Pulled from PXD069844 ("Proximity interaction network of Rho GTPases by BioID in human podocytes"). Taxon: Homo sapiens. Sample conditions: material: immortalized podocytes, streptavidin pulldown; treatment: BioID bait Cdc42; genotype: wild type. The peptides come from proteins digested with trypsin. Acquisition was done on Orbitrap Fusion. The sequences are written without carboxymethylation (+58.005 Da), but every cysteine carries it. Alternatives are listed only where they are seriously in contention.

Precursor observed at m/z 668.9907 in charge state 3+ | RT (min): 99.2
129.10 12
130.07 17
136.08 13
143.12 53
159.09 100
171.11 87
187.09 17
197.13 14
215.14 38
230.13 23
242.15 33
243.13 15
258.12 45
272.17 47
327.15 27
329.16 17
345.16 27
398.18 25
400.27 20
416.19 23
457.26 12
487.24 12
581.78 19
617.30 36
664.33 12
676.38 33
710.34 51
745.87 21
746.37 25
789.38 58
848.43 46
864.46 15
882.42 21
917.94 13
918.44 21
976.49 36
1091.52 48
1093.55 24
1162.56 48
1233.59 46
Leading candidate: VAAWSAWAADQGDFEKPR (prob. 99%)
Chemical formula: C91H129N25O27
Monoisotopic mass: 2003.9490 Da
Error: +0.6 ppm
Bond coverage: 13 of 17
Species: Homo sapiens
Identified fragments:
129.10 12 unknown
130.07 17 unknown
136.08 13 unknown
143.12 53 a2+
159.09 100 imm. W
171.11 87 b2+
187.09 17 unknown
197.13 14 unknown
215.14 38 unknown
230.13 23 int. AW-CO
242.15 33 b3+
243.13 15 unknown
258.12 45 int. AW
272.17 47 y2+
327.15 27 int. AWS-H2O
329.16 17 int. AAW
345.16 27 int. AWS
398.18 25 unknown
400.27 20 y3+
416.19 23 int. AAWS
457.26 12 unknown
487.24 12 unknown
581.78 19 y10++
617.30 36 y11++
664.33 12 unknown
676.38 33 y5+
710.34 51 y12++
745.87 21 y13++
746.37 25 y13++ isotope
789.38 58 y14++
848.43 46 y7+
864.46 15 unknown
882.42 21 y15++
917.94 13 y16++
918.44 21 y16++ isotope
976.49 36 y8+
1091.52 48 y9+
1093.55 24 unknown
1162.56 48 y10+
1233.59 46 y11+